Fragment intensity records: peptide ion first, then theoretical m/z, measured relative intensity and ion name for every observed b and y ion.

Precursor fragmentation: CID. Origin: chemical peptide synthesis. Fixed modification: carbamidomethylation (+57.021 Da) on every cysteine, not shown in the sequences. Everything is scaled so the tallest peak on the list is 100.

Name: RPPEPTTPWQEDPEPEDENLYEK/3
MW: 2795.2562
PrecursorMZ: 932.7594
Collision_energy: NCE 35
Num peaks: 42
439.22 10 y3
480.26 12 b4
531.77 2 b9^2+
552.30 3 y4
568.76 44 y9^2+
595.80 22 b10^2+
660.32 22 b11^2+
666.35 8 y5
678.36 6 b6
681.81 72 y11^2+
717.84 77 b12^2+
739.32 18 y12^2+
766.36 9 b13^2+
779.40 54 b7
795.39 9 y6
803.84 2 y13^2+
830.88 95 b14^2+
867.87 10 y14^2+
879.41 2 b15^2+
910.42 13 y7
943.93 1 b16^2+
1001.44 6 b17^2+
1009.44 33 y16^2+
1039.46 5 y8
1062.54 15 b9
1065.97 2 b18^2+
1122.99 5 b19^2+
1136.51 100 y9
1159.01 13 y19^2+
1179.53 22 b20^2+
1190.60 11 b10
1261.06 17 b21^2+
1265.55 8 y10
1272.06 2 y21^2+
1319.64 11 b11
1320.58 10 y22^2+
1325.58 11 b22^2+
1362.61 71 y11
1434.66 55 b12
1477.63 11 y12
1606.68 7 y13
1660.76 11 b14

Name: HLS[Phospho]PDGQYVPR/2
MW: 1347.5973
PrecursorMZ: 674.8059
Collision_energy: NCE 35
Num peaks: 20
251.15 35 b2
272.17 46 y2
315.62 2 b5^2+
344.13 32 b6^2+
371.24 8 y3
418.15 8 b3
489.69 4 b8^2+
515.20 4 b4
534.30 15 y4
606.28 4 y10^2+
630.23 45 b5
662.36 4 y5
719.38 47 y6
815.31 7 b7
834.41 3 y7
931.46 100 y8
978.37 10 b8
1077.44 28 b9
1098.46 20 y9
1211.55 3 y10

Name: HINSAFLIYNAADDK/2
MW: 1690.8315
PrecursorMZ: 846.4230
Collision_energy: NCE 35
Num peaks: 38
251.15 14 b2
262.14 10 y2
365.19 10 b3
377.17 16 y3
392.21 6 b7^2+
398.68 4 y7^2+
448.20 14 y4
448.75 6 b8^2+
452.23 6 b4
519.24 16 y5
523.26 16 b5
585.30 12 y10^2+
587.31 4 b10^2+
620.81 10 y11^2+
622.82 20 b11^2+
633.28 38 y6
658.34 12 b12^2+
664.33 4 y12^2+
670.33 36 b6
721.35 12 y13^2+
773.37 12 b14^2+
777.89 10 y14^2+
783.41 88 b7
796.35 78 y7
896.50 54 b8
909.43 72 y8
1022.52 56 y9
1059.56 26 b9
1169.58 50 y10
1173.61 14 b10
1240.62 24 y11
1244.64 14 b11
1315.68 16 b12
1327.65 22 y12
1430.71 26 b13
1441.70 100 y13
1545.73 12 b14
1554.78 14 y14

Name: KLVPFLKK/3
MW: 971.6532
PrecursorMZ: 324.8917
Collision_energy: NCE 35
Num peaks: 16
147.11 5 y1
194.65 5 y3^2+
219.66 1 b4^2+
242.19 6 b2
268.18 1 y4^2+
275.21 12 y2
293.19 2 b5^2+
316.71 22 y5^2+
341.25 7 b3
366.24 23 y6^2+
388.29 100 y3
422.79 39 y7^2+
438.31 18 b4
535.36 7 y4
585.38 4 b5
632.41 18 y5

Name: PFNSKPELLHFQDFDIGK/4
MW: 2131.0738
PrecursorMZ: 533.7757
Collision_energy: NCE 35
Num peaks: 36
204.13 4 y2
216.63 10 y4^2+
245.13 6 b2
317.22 34 y3
359.17 4 b3
388.55 3 b10^3+
432.25 2 y4
437.57 3 b11^3+
446.20 3 b4
480.25 10 b12^3+
485.24 9 y8^2+
518.60 13 b13^3+
520.27 34 y13^3+
553.77 2 y9^2+
562.97 2 y14^3+
567.62 4 b14^3+
574.30 7 b5
579.31 5 y5
582.31 13 b10^2+
591.98 4 y15^3+
605.96 100 b15^3+
610.31 2 y10^2+
629.99 76 y16^3+
655.85 4 b11^2+
666.85 3 y11^2+
679.01 69 y17^3+
694.34 12 y6
719.88 2 b12^2+
731.37 3 y12^2+
777.39 8 b13^2+
779.90 17 y13^2+
822.40 4 y7
850.93 4 b14^2+
887.46 1 y15^2+
908.44 18 b15^2+
969.47 3 y8

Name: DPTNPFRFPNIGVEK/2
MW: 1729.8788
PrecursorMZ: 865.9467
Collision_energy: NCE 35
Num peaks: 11
432.25 2 y4
709.38 2 y12^2+
756.43 2 y7
759.91 3 y13^2+
808.43 100 y14^2+
828.40 2 b7
903.49 2 y8
975.47 1 b8
1299.65 2 b11
1303.72 2 y11
1455.74 2 b13

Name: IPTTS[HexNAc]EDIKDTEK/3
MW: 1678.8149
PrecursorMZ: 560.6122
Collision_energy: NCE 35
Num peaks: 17
211.14 15 b2
276.16 4 y2
367.21 100 y6^2+
377.20 19 y3
424.72 15 y7^2+
492.23 19 y4
620.33 7 y5
634.30 41 y9^2+
652.32 7 b10^2+
684.82 15 y10^2+
733.41 19 y6
735.35 70 y11^2+
767.36 4 b12^2+
783.87 81 y12^2+
848.44 4 y7
947.42 22 b7
1267.59 7 y9

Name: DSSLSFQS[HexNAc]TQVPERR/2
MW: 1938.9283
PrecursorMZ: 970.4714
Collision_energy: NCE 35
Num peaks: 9
331.22 4 y2
557.32 2 y4
725.87 1 y10^2+
769.38 1 y11^2+
825.93 1 y12^2+
869.44 46 y13^2+
912.96 100 y14^2+
1737.88 2 y13
1765.82 2 b14